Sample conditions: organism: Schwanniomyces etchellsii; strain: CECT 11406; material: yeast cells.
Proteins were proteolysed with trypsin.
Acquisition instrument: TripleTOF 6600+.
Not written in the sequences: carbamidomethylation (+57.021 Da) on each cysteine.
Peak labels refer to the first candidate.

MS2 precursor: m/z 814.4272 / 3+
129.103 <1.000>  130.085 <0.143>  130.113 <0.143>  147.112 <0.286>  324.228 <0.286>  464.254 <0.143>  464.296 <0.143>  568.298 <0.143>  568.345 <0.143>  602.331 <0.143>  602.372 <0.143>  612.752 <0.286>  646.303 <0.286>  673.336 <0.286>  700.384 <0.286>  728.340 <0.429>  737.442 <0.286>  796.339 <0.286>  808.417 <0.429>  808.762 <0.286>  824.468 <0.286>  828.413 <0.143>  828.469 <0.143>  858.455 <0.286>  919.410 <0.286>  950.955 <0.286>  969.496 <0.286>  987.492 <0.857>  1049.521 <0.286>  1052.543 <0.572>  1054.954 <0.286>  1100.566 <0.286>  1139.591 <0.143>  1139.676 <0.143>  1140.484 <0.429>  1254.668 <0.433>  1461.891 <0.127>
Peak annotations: y1 = 147.112, y7 = 824.468, y9 = 1052.543, y11 = 1254.668, b8 = 858.455, b9 = 987.492, b10 = 1100.566, y1-H2O = 129.103, y1-NH3 = 130.085, y10-H2O 2+ = 568.298, b7-NH3 = 728.340, b9-H2O = 969.496, b21-NH3 2+ = 1139.591, precursor-H2O 3+ = 808.417, precursor-NH3 3+ = 808.762
Putative peptide: KSELSEALEISTTDLSYEGIKK (fairly high)
Monoisotopic mass: 2440.2585 Da | Cleavages seen: 7 of 21 | Precursor neutral mass: 2440.260 Da